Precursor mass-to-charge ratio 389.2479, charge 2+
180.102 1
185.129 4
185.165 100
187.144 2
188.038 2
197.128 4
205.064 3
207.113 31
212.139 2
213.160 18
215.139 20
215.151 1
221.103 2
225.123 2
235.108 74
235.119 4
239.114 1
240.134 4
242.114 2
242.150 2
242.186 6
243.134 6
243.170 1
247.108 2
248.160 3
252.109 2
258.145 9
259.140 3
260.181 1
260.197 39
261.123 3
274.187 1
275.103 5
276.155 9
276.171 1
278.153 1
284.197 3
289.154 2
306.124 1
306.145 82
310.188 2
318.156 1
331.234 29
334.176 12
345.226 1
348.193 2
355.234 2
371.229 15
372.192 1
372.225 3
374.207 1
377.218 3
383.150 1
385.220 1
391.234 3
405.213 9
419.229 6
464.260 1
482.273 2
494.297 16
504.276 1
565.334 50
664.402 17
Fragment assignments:
y2+ 260.197
y3+ 331.234
y4+ 494.297
y5+ 565.334
y6+ 664.402
b2+ 213.160
b3+ 284.197
y2-H2O+ 242.186
y2-NH3+ 243.170
a2+ 185.165
internal-AL 185.129
internal-AY-CO 207.113
internal-AY 235.108
internal-AYA 306.145
internal-VAY 334.176
internal-YAL 348.193
internal-VAYA 405.213
internal-AYAL 419.229
Candidates, best first:
1. LVAYALK, 0.99
Modifications: none
Elemental formula: C38H64N8O9
Calculated monoisotopic mass: 776.4796 Da
Precursor error: +2.1 ppm
Matched intensity: 78%
Bonds covered: 5 of 6
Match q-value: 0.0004
Protein: Enoyl-[acyl-carrier-protein] reductase [NADH] (fabI, Q8KFH6)
Organism: Chlorobaculum tepidum
Residues whose order the peaks leave open: L6-K7

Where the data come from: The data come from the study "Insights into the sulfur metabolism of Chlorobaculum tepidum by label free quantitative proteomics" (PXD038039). This one is from Chlorobaculum tepidum TLS. Recorded for this sample: material: whole cell lysate; time: 20 hours post incubation. Digestion of the proteins employed trypsin. Fragmentation was done with HCD.